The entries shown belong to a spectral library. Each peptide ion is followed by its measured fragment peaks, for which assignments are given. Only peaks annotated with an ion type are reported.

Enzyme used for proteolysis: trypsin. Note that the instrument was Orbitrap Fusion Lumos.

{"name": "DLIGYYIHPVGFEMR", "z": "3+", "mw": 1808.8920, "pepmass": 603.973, "peakList": [[1085.557, 0.088, "y9"], [972.473, 0.348, "y8"], [954.462, 0.025, "y8-H2O"], [835.413, 1.000, "y7"], [818.395, 0.044, "b14++"], [817.402, 0.021, "y7-H2O"], [791.399, 0.074, "y13++"], [738.359, 0.060, "y6"], [734.857, 0.169, "y12++"], [706.346, 0.041, "y11++"], [639.292, 0.087, "y5"], [624.814, 0.039, "y10++"], [586.309, 0.021, "b10++"], [543.284, 0.023, "y9++"], [497.240, 0.057, "internal IGYY"], [486.740, 0.139, "y8++"], [477.735, 0.081, "y8-H2O++"], [418.210, 0.059, "y7++"], [414.214, 0.037, "internal YIH"], [384.156, 0.174, "internal GYY"], [342.204, 0.023, "b3"], [334.178, 0.052, "internal IGY"], [327.134, 0.025, "internal YY"], [306.160, 0.121, "y2"], [299.138, 0.020, "internal YY-CO"], [251.151, 0.066, "internal IH"], [229.119, 0.321, "b2"], [223.156, 0.026, "internal IH-CO"], [221.093, 0.028, "internal GY"], [201.123, 0.770, "a2"], [193.097, 0.032, "internal GY-CO"], [175.119, 0.075, "y1"], [171.113, 0.029, "internal IG"]]}
Probability correct: 0.99

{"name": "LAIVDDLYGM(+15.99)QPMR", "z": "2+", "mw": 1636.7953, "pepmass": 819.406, "peakList": [[1340.596, 0.301, "y11"], [1276.594, 0.614, "y11-CH4SO"], [1241.532, 0.462, "y10"], [1126.502, 0.296, "y9"], [1011.469, 0.235, "y8"], [947.479, 0.423, "y8-CH4SO"], [898.394, 0.545, "y7"], [834.391, 0.485, "y7-CH4SO"], [735.326, 0.425, "y6"], [671.331, 0.380, "y6-CH4SO"], [403.210, 0.236, "y3"], [298.212, 0.304, "b3"], [185.127, 0.675, "b2"], [175.118, 0.748, "y1"], [157.133, 0.333, "a2"], [136.075, 1.000, "immonium Y"]]}
Probability correct: 0.98

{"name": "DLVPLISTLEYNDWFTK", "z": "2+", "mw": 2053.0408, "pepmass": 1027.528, "peakList": [[1726.865, 0.264, "y14"], [1516.719, 0.263, "y12"], [1403.643, 0.536, "y11"], [1385.634, 0.109, "y11-H2O"], [1316.604, 0.248, "y10"], [1215.562, 0.206, "y9"], [1102.485, 0.239, "y8"], [1084.470, 0.083, "y8-H2O"], [973.436, 0.253, "y7"], [810.373, 0.230, "y6"], [696.336, 0.164, "y5"], [581.307, 0.357, "y4"], [425.240, 0.075, "b4"], [411.257, 0.108, "internal PLIS"], [395.229, 0.117, "y3"], [324.227, 0.255, "internal PLI"], [248.160, 0.154, "y2"], [229.118, 0.648, "b2"], [211.143, 1.000, "internal PL"], [201.123, 0.803, "a2"], [197.128, 0.083, "internal VP"], [183.148, 0.713, "internal PL-CO"], [159.091, 0.122, "immonium W"]]}
Probability correct: 0.99

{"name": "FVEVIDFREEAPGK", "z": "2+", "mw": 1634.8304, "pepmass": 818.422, "peakList": [[1389.699, 0.637, "y12"], [1371.682, 0.160, "y12-H2O"], [1335.653, 0.508, "b11"], [1307.658, 0.240, "a11"], [1264.617, 0.446, "b10"], [1260.654, 0.397, "y11"], [1236.620, 0.161, "a10"], [1161.589, 0.695, "y10"], [1048.502, 0.728, "y9"], [1031.477, 0.088, "y9-NH3"], [933.478, 0.715, "y8"], [786.401, 0.085, "y7"], [695.351, 0.175, "y12++"], [630.831, 0.122, "y11++"], [562.264, 0.090, "internal FREE"], [475.259, 0.081, "b4"], [376.186, 0.513, "b3"], [372.224, 0.133, "y4"], [301.187, 0.754, "y3"], [247.144, 0.530, "b2"], [229.118, 0.265, "internal VE"], [226.118, 0.087, "internal APG"], [219.149, 1.000, "a2"], [204.134, 0.232, "y2"], [201.123, 0.419, "internal VE-CO"], [186.124, 0.069, "y2-H2O"], [147.112, 0.243, "y1"]]}
Probability correct: 0.99